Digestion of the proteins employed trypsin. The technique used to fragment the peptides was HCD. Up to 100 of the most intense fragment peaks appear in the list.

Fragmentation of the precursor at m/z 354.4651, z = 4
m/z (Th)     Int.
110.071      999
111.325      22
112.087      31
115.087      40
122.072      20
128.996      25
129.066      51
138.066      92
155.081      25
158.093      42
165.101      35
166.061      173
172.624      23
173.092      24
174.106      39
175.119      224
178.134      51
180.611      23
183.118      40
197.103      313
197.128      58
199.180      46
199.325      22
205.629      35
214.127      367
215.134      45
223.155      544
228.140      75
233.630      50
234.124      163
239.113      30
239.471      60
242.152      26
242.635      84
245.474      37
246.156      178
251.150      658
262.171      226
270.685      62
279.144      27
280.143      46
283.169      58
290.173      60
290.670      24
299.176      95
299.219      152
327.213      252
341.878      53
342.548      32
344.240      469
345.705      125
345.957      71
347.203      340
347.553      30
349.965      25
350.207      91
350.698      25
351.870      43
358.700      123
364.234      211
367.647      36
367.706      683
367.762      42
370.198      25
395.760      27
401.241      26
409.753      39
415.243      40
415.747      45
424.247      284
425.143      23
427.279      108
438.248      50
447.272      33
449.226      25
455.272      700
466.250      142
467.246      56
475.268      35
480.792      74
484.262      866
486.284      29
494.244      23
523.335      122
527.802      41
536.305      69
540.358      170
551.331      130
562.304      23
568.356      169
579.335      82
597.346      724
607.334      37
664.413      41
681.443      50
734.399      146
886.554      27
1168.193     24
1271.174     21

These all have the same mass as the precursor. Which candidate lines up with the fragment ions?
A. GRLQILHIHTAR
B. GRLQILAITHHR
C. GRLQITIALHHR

Option A. Per candidate, the matched b and y ions number 22 for A, 14 for B and 10 for C.

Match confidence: confident, 99%
Annotation:
m/z 110.071: imm. H
m/z 112.087: imm. R-NH3
m/z 155.081: int. TA-H2O
m/z 158.093: y1-NH3
m/z 165.101: y3-H2O²⁺
m/z 173.092: int. TA
m/z 174.106: y3²⁺
m/z 175.119: y1
m/z 197.103: b2-NH3
m/z 214.127: b2
m/z 223.155: int. LH-CO
m/z 228.140: b4²⁺
m/z 233.630: y4-H2O²⁺
m/z 234.124: y4-NH3²⁺
m/z 239.113: int. HT
m/z 242.635: y4²⁺
m/z 245.474: y6³⁺
m/z 246.156: y2
m/z 251.150: int. LH
m/z 283.169: y7³⁺
m/z 290.173: y5-H2O²⁺
m/z 299.176: y5²⁺
m/z 299.219: a3
m/z 327.213: b3
m/z 347.203: y3
m/z 349.965: precursor-H2O⁴⁺
m/z 350.207: precursor-NH3⁴⁺
m/z 358.700: y6-H2O²⁺
m/z 364.234: int. ILH
m/z 367.706: y6²⁺
m/z 401.241: y10³⁺
m/z 409.753: b7²⁺
m/z 415.243: y7-H2O²⁺
m/z 424.247: y7²⁺
m/z 427.279: a4
m/z 438.248: b4-NH3
m/z 455.272: b4
m/z 466.250: y4-H2O
m/z 480.792: y8²⁺
m/z 484.262: y4
m/z 536.305: y9-NH3²⁺
m/z 540.358: a5
m/z 551.331: b5-NH3
m/z 568.356: b5
m/z 579.335: y5-H2O
m/z 597.346: y5
m/z 664.413: b6-NH3
m/z 681.443: b6
m/z 734.399: y6